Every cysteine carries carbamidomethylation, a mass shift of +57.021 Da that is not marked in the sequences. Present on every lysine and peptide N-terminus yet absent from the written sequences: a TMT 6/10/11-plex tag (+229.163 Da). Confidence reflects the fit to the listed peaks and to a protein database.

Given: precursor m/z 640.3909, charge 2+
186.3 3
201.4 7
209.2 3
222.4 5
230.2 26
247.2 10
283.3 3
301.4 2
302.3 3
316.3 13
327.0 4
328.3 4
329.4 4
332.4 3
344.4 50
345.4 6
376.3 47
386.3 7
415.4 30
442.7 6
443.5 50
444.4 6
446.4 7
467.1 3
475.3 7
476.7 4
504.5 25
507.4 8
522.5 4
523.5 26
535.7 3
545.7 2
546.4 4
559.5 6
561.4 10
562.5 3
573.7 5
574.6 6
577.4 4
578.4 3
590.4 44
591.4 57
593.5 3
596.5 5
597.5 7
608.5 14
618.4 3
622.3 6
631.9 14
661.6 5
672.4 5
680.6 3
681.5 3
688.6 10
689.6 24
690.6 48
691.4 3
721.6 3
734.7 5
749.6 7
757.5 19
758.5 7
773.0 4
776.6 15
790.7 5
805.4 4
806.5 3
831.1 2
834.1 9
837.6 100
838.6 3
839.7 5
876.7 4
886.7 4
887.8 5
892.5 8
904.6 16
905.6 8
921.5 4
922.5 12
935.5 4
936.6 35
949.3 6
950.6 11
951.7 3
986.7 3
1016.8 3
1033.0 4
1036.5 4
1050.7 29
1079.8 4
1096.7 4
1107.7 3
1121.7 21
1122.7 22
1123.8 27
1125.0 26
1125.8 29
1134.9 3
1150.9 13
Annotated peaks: 376.3 (y1 +K) | 504.5 (y2 +Q) | 591.4 (y3 +S) | 690.6 (y4 +V) | 837.6 (y5 +F) | 936.6 (y6 +V) | 344.4 (b1 +N) | 443.5 (b2 +V) | 590.4 (b3 +F) | 689.6 (b4 +V) | 776.6 (b5 +S) | 904.6 (b6 +Q) | 886.7 (b6-H2O) | 316.3 (a1) | 415.4 (a2) | 444.4 (b2 isotope) | 838.6 (y5 isotope) | 905.6 (b6 isotope)
Suggested sequence: NVFVSQK (prob. 0.99)
Modified residues: only the fixed ones; Theoretical neutral mass: 1278.7702 Da; Precursor error: -2.3 ppm; Backbone bonds with an ion: 6 of 6; Protein match: Collagen alpha-3(VI) chain (Col6a3, E9PWQ3); Species: Mus musculus; Order not fixed by the main ion series: none

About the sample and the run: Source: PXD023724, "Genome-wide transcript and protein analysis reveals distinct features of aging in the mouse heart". The sample was sourced from Mus musculus. Experimental condition: strain: Diversity Outbred; material: heart; mixed in run: 10 mice of ages 6, 12 and 18 months, both sexes. Digest: trypsin. The mass spectrometer used was Orbitrap Fusion, with CID as the fragmentation method. Fragments were measured at unit resolution, so match them within 0.5 m/z.